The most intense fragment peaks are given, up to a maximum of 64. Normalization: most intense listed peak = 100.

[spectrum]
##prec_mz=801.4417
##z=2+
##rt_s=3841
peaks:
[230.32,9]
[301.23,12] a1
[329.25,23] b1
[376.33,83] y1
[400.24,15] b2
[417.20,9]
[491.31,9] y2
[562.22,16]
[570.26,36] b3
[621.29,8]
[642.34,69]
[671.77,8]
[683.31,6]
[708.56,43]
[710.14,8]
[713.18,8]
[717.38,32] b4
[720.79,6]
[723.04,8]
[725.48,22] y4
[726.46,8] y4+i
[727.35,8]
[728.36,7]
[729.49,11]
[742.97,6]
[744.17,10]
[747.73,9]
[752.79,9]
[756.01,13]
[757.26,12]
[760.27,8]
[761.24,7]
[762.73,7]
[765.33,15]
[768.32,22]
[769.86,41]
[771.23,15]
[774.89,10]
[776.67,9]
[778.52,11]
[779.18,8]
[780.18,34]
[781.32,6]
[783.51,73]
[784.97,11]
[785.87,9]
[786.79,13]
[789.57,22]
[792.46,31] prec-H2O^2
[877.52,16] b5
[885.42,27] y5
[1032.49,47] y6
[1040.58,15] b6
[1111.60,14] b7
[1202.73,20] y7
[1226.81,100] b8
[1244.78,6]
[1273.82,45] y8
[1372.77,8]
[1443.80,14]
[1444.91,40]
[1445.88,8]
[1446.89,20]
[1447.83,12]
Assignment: (+229.16)-VAK(+42.01)FC(+57.02)YADK(+229.16), 99%
Mods: a TMT 6/10/11-plex tag on the N-terminus, acetylation on K3, carbamidomethylation on C5 and a TMT 6/10/11-plex tag on K9; Formula: C68[13C]8H118N14[15N]2O19S; Error: -0.0 ppm; Bond coverage: 8 of 8; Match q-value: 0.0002; Taxon: Homo sapiens; Observed mass: 1600.869 Da; Residues whose order the peaks leave open: none

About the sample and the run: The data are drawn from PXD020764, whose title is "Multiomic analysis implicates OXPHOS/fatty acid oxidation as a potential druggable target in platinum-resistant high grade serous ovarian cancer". The sample material stems from Homo sapiens. For digestion, trypsin was used. Instrument: Orbitrap Fusion, CID. Expect fragment mass errors of up to 0.5 m/z.